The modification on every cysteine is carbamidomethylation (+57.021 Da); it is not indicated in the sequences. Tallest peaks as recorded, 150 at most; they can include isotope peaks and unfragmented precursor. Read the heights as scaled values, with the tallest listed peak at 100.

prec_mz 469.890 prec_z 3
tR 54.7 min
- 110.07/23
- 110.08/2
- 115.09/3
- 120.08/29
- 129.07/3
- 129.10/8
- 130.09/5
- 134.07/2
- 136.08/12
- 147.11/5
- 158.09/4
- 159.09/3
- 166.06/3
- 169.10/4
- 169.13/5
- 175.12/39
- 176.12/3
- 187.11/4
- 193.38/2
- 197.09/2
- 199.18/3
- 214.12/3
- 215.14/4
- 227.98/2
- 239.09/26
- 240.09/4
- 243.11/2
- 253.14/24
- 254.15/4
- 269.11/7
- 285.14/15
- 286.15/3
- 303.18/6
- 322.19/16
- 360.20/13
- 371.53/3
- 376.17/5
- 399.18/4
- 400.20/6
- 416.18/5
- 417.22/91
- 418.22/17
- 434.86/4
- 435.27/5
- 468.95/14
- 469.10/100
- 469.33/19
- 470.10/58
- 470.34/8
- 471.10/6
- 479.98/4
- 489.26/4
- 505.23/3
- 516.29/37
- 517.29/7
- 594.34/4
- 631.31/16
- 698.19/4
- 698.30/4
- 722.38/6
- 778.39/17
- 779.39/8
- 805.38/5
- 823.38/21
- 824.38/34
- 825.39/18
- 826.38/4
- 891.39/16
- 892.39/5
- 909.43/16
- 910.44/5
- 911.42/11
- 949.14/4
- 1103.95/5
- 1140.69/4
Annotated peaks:
- y1 +R, 175.12
- y2 +Q, 303.18
- y3 +G, 360.20
- y4 +G, 417.22
- y5 +V, 516.29
- y6 +D, 631.31
- y7 +F, 778.39
- y8 +M, 909.43
- b2 +VN, 214.12
- b7, 891.39
- y1-NH3, 158.09
- y2-NH3, 286.15
- y4-NH3, 400.20
- b2-NH3, 197.09
- internal-HM, 269.11
- internal-FH, 285.14
- internal-NFH, 399.18
- internal-FHM, 416.18
- immonium H, 110.07
- immonium F, 120.08
- y1+i, 176.12
- y4+i, 418.22
- y5+i, 517.29
- y7+i, 779.39
- b7+i, 892.39
- y8+i, 910.44
ID: VNFHMFDVGGQR selected as M+1
Probability correct: 65%
Alternatives: VN[Deamidated]FHMFDVGGQR - 20%
Either deamidation, or the instrument picked a heavier isotope.
Measured neutral mass: 1406.648 Da (M+1 peak)

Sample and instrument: Sampled organism(s): Homo sapiens. enzyme=trypsin. The peptide ions were fragmented by HCD.